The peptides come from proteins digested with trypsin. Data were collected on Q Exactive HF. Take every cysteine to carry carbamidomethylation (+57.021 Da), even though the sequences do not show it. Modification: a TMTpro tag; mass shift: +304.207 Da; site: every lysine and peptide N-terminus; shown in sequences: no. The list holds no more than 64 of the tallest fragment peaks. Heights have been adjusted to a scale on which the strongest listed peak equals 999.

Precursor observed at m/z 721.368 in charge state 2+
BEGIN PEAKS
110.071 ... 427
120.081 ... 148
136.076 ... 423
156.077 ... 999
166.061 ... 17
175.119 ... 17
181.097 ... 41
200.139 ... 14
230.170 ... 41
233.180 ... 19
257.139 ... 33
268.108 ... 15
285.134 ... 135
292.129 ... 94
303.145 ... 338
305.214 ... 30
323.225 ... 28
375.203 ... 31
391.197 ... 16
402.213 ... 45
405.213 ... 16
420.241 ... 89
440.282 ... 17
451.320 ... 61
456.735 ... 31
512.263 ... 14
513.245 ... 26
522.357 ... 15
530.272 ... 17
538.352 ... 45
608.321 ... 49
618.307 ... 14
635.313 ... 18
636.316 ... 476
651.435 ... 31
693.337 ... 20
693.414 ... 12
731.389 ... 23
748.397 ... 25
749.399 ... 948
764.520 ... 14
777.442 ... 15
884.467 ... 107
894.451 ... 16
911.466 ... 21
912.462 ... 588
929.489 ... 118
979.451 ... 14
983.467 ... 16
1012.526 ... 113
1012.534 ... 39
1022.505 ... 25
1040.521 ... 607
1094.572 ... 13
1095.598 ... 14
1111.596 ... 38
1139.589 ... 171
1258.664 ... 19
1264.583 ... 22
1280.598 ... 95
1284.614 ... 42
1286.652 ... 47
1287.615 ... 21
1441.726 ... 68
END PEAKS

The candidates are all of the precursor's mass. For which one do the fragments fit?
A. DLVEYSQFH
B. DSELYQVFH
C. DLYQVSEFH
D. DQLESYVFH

B, namely DSELYQVFH. The counts of b and y ions that match are 6 for A, 12 for B, 6 for C and 9 for D.

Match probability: 0.99
Annotated peaks:
- 110.071: Imm-H
- 120.081: Imm-F
- 136.076: Imm-Y
- 156.077: y1
- 285.134: y2-H2O
- 292.129: internal YQ
- 303.145: y2
- 305.214: intact tag
- 375.203: internal QVF
- 391.197: internal YQV
- 402.213: y3
- 405.213: internal LYQ
- 420.241: b1
- 512.263: y4-H2O
- 513.245: y4-NH3
- 530.272: y4
- 608.321: a3
- 618.307: b3-H2O
- 636.316: b3
- 693.337: y5
- 731.389: b4-H2O
- 749.399: b4
- 884.467: a5
- 894.451: b5-H2O
- 912.462: b5
- 1012.526: a6
- 1040.521: b6
- 1111.596: a7
- 1139.589: b7
- 1258.664: a8
- 1286.652: b8
- 1441.726: parent